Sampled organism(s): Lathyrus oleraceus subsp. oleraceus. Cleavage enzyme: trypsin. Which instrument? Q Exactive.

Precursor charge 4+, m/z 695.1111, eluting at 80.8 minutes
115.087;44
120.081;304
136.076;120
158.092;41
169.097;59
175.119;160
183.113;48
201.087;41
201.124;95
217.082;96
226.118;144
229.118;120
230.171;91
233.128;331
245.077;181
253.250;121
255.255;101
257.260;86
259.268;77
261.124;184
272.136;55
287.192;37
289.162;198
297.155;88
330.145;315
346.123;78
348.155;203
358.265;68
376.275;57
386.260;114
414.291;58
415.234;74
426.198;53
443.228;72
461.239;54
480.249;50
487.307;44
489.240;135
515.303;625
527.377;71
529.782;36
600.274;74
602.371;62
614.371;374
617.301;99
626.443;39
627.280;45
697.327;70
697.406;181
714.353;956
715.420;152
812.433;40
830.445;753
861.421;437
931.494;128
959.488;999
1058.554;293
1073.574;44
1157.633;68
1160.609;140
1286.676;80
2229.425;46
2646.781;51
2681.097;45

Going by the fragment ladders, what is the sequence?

Given a precursor m/z of 695.1111 and a charge of 4+, the neutral mass equals 2776.415 Da.

y series, read from the C-terminus, starting from water plus a proton (19.018):
y1 175.119: +156.101 = R
y2 289.162: +114.043 = N
y4 489.240: +200.078 = a gap that could be A + E, or C + P
y5 617.301: +128.061 = Q
y6 714.353: +97.052 = P
y7 861.421: +147.068 = F
y9 1073.574: +212.153 = a gap that could be L/I + V
y10 1160.609: +87.035 = S
MH+ - last y ion: 1616.81 = a stretch of undetermined residues

b series read N-terminus first; origin at a proton (1.007):
b1 287.192: +286.185 = G with the terminal +229.16
b2 386.260: +99.068 = V
b3 515.303: +129.043 = E
b4 614.371: +99.068 = V
b5 715.420: +101.049 = T
b6 830.445: +115.025 = D
b7 959.488: +129.043 = E
b8 1058.554: +99.066 = V
b9 1157.633: +99.079 = V
b10 1286.676: +129.043 = E

From b 1286.676, y 1160.609 and the neutral mass: 331.14 = a stretch of undetermined residues

These singly charged ions give only part of the sequence: [TMT6plex]-GVEVTDEVVE[331.14 Da]S[212.153 Da]FPQ[200.078 Da]NR.

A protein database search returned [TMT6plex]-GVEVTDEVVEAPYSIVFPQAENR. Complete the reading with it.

331.14 = APY (calculated 331.153)
212.153 = IV (calculated 212.152)
200.078 = AE (calculated 200.080)
Calculated mass 2776.412 Da; observed 2776.415 Da.

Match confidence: confident
Marked peaks: 120.081 [F immonium]; 136.076 [Y immonium]; 158.092 [y1-NH3]; 169.097 [internal AP]; 175.119 [y1]; 183.113 [internal VT-H2O]; 201.087 [internal EA]; 201.124 [internal VT]; 217.082 [internal TD]; 226.118 [internal PQ]; 229.118 [internal VE]; 230.171 [tag ion]; 233.128 [internal PY-CO]; 245.077 [internal DE]; 261.124 [internal PY]; 272.136 [y2-NH3]; 287.192 [b1]; 289.162 [y2]; 297.155 [internal PQA]; 330.145 [internal PYS-H2O]; 346.123 [internal TDE]; 348.155 [internal PYS]; 358.265 [a2]; 386.260 [b2]; 426.198 [internal PQAE]; 461.239 [internal PYSI]; 487.307 [a3]; 489.240 [y4]; 515.303 [b3]; 600.274 [y5-NH3]; 614.371 [b4]; 617.301 [y5]; 697.327 [y6-NH3]; 697.406 [b5-H2O]; 714.353 [y6]; 715.420 [b5]; 812.433 [b6-H2O]; 830.445 [b6]; 861.421 [y7]; 931.494 [a7]; 959.488 [b7]; 1058.554 [b8]; 1073.574 [y9]; 1157.633 [b9]; 1160.609 [y10]; 1286.676 [b10]